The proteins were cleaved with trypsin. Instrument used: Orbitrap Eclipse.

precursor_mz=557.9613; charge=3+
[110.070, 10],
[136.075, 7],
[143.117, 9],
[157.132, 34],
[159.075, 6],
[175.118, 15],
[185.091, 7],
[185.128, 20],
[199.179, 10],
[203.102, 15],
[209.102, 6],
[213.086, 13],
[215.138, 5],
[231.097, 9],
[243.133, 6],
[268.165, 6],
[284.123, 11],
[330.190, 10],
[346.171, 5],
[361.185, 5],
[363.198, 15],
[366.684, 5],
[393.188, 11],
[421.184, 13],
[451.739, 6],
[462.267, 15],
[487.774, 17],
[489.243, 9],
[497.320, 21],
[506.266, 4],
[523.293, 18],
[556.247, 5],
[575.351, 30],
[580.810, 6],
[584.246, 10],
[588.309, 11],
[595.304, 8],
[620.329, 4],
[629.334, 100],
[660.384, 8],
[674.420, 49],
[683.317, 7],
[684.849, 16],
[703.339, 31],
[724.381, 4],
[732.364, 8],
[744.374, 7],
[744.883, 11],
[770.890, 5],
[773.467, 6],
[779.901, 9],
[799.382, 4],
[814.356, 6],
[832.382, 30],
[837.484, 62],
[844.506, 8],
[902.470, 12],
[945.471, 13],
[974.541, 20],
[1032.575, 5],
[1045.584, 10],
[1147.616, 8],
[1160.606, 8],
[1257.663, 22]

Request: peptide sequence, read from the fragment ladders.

With m/z 557.9613 and charge 3+, the precursor has a neutral mass of 1670.862 Da.

Series: y; read from: C-terminus; start: water plus a proton (19.018):
y1 175.118: +156.100 = R
y3 363.198: +188.080 = a gap (could be G + M, or S + T, in either order)
y4 462.267: +99.069 = V
y5 575.351: +113.084 = L/I
y6 674.420: +99.069 = V
y7 837.484: +163.064 = Y
y8 974.541: +137.057 = H
y9 1045.584: +71.043 = A
y10 1160.606: +115.022 = D
y11 1257.663: +97.057 = P
Last y ion to whole peptide (MH+): 414.21 = a gap, left open

These steps get as far as (414.21 Da)PDAHYVLV(188.080 Da)R, leaving the gaps open. L = Leu or Ile.

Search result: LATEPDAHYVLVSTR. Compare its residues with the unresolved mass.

414.21 = LATE (calculated 414.211)
188.080 = ST (calculated 188.080)
The whole peptide comes to 1670.863 Da, against 1670.862 measured.

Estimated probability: 99%
Assigned peaks: H immonium at 110.070, Y immonium at 136.075, a2 at 157.132, y1 at 175.118, internal PD-CO at 185.091, b2 at 185.128, internal TE-CO at 203.102, internal AH at 209.102, internal PD at 213.086, internal TE at 231.097, b3-H2O at 268.165, internal PDA at 284.123, y3-NH3 at 346.171, y3 at 363.198, internal PDAH at 421.184, y4 at 462.267, y8++ at 487.774, y9++ at 523.293, y5 at 575.351, y10++ at 580.810, internal PDAHY at 584.246, y11-H2O++ at 620.329, y11++ at 629.334, y6 at 674.420, internal PDAHYV at 683.317, y12-H2O++ at 684.849, y13++ at 744.374, y13++ iso1 at 744.883, y14-H2O++ at 770.890, y14++ at 779.901, y7 at 837.484, y8 at 974.541, y9 at 1045.584, y10 at 1160.606, y11 at 1257.663
Probably co-isolated: ILSGGVDSTALYPPKR (3+), giving y4 at 497.320, y5 at 660.384, y6 at 773.467, y7 at 844.506, y10 at 1147.616